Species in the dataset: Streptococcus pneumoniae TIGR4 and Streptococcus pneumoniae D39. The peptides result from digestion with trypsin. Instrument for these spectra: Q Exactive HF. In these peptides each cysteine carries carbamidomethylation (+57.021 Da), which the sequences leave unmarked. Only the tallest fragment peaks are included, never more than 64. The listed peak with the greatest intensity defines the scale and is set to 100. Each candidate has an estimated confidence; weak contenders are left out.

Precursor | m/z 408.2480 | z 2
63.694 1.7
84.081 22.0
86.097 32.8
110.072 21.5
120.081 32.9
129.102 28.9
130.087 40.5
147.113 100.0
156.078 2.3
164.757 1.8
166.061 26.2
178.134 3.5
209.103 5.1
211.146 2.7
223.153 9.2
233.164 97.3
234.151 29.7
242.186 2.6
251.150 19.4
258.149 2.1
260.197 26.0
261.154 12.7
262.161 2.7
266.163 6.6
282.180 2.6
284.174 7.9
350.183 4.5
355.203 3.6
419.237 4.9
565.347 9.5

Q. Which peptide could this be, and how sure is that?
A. IHPLAHK
Confidence: 95%

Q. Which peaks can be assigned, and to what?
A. imm(K-NH3) at 84.081; imm(L/I) at 86.097; imm(H) at 110.072; y1-H2O at 129.102; y1-NH3 at 130.087; y1 at 147.113; internal-AH at 209.103; internal-PL at 211.146; a2 at 223.153; b2 at 251.150; y2-H2O at 266.163; internal-PLA at 282.180; y2 at 284.174; internal-HPLA at 419.237; y5 at 565.347